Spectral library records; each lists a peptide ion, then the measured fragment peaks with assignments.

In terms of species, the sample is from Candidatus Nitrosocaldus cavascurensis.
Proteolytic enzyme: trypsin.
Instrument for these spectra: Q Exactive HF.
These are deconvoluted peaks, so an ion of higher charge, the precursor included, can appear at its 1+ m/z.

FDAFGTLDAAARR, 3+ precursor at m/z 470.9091
102.055:4
112.087:3 <imm(R-NH3)>
120.081:100 <imm(F)>
143.118:32
159.077:5 <internal GT>
169.061:2
171.113:40
175.119:13 <y_1>
186.087:3
187.071:14 <internal DA>
189.123:6
191.118:13 <internal AF-CO>
204.098:4
211.181:8
215.139:2 <internal TL>
217.097:14
219.113:3 <internal AF>
227.139:2
228.134:15
235.108:22 <a_2>
237.124:3
239.175:10
243.134:4
244.093:4
254.150:16
255.134:16
263.103:40 <b_2>
282.145:28
300.155:19 <internal LDA>
311.171:8
312.155:7
313.223:11
329.181:7
334.139:10 <b_3>
339.166:22
340.219:10
350.207:5
357.177:44
368.217:23
424.256:7
425.237:10
435.203:3
442.266:32
452.251:5
456.267:2 <y_4-NH3>
506.309:2
527.306:5 <y_5-NH3>
544.331:38 <y_5>
642.331:9 <y_6-NH3>
659.360:9 <y_6>
755.414:4 <y_7-NH3>
756.404:3
772.442:6 <y_7>
873.490:7 <y_8>
912.500:5 <y_9-H2O>
913.485:8 <y_9-NH3>
930.511:60 <y_9>
1059.564:4 <y_10-H2O>
1077.580:53 <y_10>
1113.581:2
1130.604:6 <y_11-H2O>
1148.617:91 <y_11>
1245.632:7 <y_12-H2O>
1263.644:51 <y_12>
Confidence in the match: 99%

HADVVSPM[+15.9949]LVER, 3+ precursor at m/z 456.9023
110.072:29 <imm(H)>
120.081:4
129.102:4
143.118:7
153.102:7
157.097:3
157.133:3
158.092:3 <y_1-NH3>
169.134:3
171.113:6
175.119:25 <y_1>
181.097:8
181.108:6 <a_2>
183.113:7
185.165:3
187.108:4 <internal VS>
201.123:31 <internal VE-CO>
209.103:24 <b_2>
229.118:67 <internal VE>
242.150:5
245.095:16 <internal PM[+15.9949]>
261.126:3 <internal M[+15.9949]L>
269.124:3
286.138:3 <internal ADV>
287.135:4 <y_2-NH3>
296.197:4
300.179:3
304.161:10 <y_2>
306.120:11 <b_3-H2O>
324.130:31 <b_3>
342.202:9 <internal LVE>
344.145:20
358.179:3 <internal PM[+15.9949]L>
403.230:34 <y_3>
423.198:69 <b_4>
492.220:3
494.272:9 <a_5>
510.231:7
516.314:75 <y_4>
522.266:39 <b_5>
526.300:4
559.283:10
563.292:3
581.305:4 <a_6>
591.289:41 <b_6-H2O>
599.351:37 <y_5-CH4SO>
609.298:36 <b_6>
627.346:3
660.346:24
663.349:27 <y_5>
672.369:5
688.341:10 <b_7-H2O>
696.403:80 <y_6-CH4SO>
743.405:8
760.401:100 <y_6>
765.424:3
783.436:17 <y_7-CH4SO>
789.399:14
835.377:4 <b_8-H2O>
847.432:6 <y_7>
853.387:5 <b_8>
912.521:8
1286.685:7
1304.695:14
Confidence in the match: 99%

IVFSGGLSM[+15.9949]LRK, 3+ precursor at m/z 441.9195
110.071:2
120.081:32 <imm(F)>
129.102:6 <y_1-H2O>
136.075:2
143.118:3
147.113:3 <y_1>
158.964:15
162.091:5
169.097:10
175.119:14
185.165:30 <a_2>
187.108:16
199.180:16
201.123:7
207.113:9
213.160:11 <b_2>
215.102:29
219.149:6
225.195:2
227.175:13
229.118:5
231.113:3
235.107:5
244.165:4
247.143:2
248.138:2
261.159:5
274.118:2
282.181:3
287.170:2
300.191:4
314.166:3
326.182:11
328.186:24
342.202:4
343.208:46
349.150:2 <internal FSGG>
395.266:4
413.275:2
425.250:3
427.255:2
430.242:3 <y_8-H2O^2+>
434.238:2
499.335:2 <y_4-CH4SO>
555.360:100
563.333:1 <y_4>
586.366:6 <y_5-CH4SO>
593.304:2
594.305:3
639.312:2
650.365:9 <y_5>
668.444:54
756.472:2 <y_7-CH4SO>
763.448:3 <y_6>
783.471:47
813.493:13 <y_8-CH4SO>
820.469:4 <y_7>
877.491:23 <y_8>
900.525:16 <y_9-CH4SO>
964.522:26 <y_9>
1029.583:2
1047.594:9 <y_10-CH4SO>
1111.592:15 <y_10>
1210.660:2 <y_11>
Confidence in the match: 99%

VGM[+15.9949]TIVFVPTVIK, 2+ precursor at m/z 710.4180
120.081:6 <imm(F)>
120.716:4
129.102:7 <a_2>
147.113:10 <y_1>
157.097:6 <b_2>
158.964:31
175.119:4
181.097:5 <internal PT-H2O>
187.143:5 <internal TI-CO>
199.097:4
199.107:6 <internal PT>
213.159:4 <internal IV>
215.139:6 <internal TI>
247.143:6 <internal VF>
249.090:7 <internal M[+15.9949]T>
260.197:10 <y_2>
280.166:11 <internal VPT-H2O>
288.101:11 <internal GM[+15.9949]T-H2O>
298.176:11 <internal VPT>
304.133:13 <b_3>
306.111:7 <internal GM[+15.9949]T>
353.219:5
372.195:6
383.265:8
387.169:19 <b_4-H2O>
397.245:4 <internal VPTV>
401.185:9
405.180:10 <b_4>
411.260:9 <internal PTVI>
419.196:6 <internal GM[+15.9949]TI>
436.255:6
438.839:4
439.006:4
453.271:4
455.234:5
472.259:10
490.269:12 <a_5>
500.253:25 <b_5-H2O>
502.259:9
514.261:5
518.264:5 <b_5>
518.825:8
526.304:5
539.355:5 <y_5-H2O>
544.314:8
557.365:89 <y_5>
566.769:5
594.809:8
643.383:5
645.250:4
647.328:4
656.434:23 <y_6>
667.231:4
746.392:5 <b_7-H2O>
803.502:54 <y_7>
845.462:4 <b_8-H2O>
885.368:4
902.570:100 <y_8>
1015.655:18 <y_9>
1046.549:4
1116.700:20 <y_10>
1146.507:50
1326.165:4
1700.784:23
Confidence in the match: 99%

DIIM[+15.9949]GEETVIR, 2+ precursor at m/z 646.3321
107.967:5
110.072:3
120.081:6
129.102:36
136.076:8
147.113:3
158.964:12
173.128:3
175.119:16 <y_1>
180.102:22
197.128:5
201.123:62 <a_2>
210.187:3
210.200:5
218.150:3
227.102:7
229.118:47 <b_2>
244.100:4
247.144:4
261.126:12 <internal IM[+15.9949]>
274.154:3
288.202:5 <y_2>
292.165:5
326.171:4
342.201:16 <b_3>
364.195:6
387.270:3 <y_3>
402.205:3
438.823:3
466.728:2 <y_8-H2O^2+>
484.177:3
488.319:16 <y_4>
500.289:9
500.799:3
510.827:3
532.276:10 <y_9^2+>
532.813:3
575.350:7
581.214:5
581.760:3
617.363:15 <y_5>
674.418:6
677.267:5
746.402:9 <y_6>
773.486:9
797.251:2
803.425:100 <y_7>
859.436:4
886.371:2
886.462:59 <y_8-CH4SO>
902.524:6
950.461:57 <y_8>
952.457:3
999.580:52
1001.573:3
1056.520:4
1063.543:15 <y_9>
1156.457:10
1162.651:3
1163.643:3
1164.537:11
1178.450:37
1227.656:10
1292.623:19
Confidence in the match: 99%